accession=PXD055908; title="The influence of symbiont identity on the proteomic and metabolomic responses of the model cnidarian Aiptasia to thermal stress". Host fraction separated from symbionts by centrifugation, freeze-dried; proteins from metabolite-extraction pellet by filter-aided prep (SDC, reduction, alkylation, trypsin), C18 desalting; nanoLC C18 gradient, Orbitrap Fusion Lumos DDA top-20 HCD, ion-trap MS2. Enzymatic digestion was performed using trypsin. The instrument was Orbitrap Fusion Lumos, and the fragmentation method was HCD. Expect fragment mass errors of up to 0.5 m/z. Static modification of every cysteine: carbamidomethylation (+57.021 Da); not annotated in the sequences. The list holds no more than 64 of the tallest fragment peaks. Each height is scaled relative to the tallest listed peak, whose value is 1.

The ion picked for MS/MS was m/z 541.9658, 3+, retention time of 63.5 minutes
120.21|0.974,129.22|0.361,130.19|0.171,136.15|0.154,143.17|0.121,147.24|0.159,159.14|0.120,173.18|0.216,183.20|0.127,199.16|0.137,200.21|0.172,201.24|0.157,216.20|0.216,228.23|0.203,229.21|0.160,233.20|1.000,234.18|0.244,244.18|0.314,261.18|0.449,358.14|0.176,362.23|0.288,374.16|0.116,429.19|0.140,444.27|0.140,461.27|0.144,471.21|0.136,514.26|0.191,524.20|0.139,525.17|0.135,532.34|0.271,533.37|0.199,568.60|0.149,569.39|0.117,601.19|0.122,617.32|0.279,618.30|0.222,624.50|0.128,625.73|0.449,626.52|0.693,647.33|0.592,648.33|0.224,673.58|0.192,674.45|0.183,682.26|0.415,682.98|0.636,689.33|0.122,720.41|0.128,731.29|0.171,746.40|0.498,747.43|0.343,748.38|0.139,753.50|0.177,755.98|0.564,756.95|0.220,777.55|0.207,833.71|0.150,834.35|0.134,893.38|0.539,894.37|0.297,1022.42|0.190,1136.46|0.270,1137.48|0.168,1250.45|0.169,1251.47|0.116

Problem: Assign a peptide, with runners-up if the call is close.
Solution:
- IFINNEFVDAVSKK [confident]

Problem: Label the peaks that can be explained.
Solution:
- F immonium, 120.21
- a2, 233.20
- b2, 261.18
- y3, 362.23
- b3, 374.16
- y4-NH3, 444.27
- y4, 461.27
- b4-NH3, 471.21
- y5-H2O, 514.26
- y5, 532.34
- y11 2+, 625.73
- y6, 647.33
- y6 M+1, 648.33
- y12 2+, 682.26
- b6, 731.29
- y7, 746.40
- y13 2+, 755.98
- y8, 893.38
- y8 M+1, 894.37
- y9, 1022.42
- y10, 1136.46
- y10 M+1, 1137.48

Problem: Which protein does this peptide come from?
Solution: Aldehyde dehydrogenase domain-containing protein (A0A913Y784), residues 11 to 24.

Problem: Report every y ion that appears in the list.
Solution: y3, y4, y5, y6, y7, y8, y9, y10, y11, y12 and y13.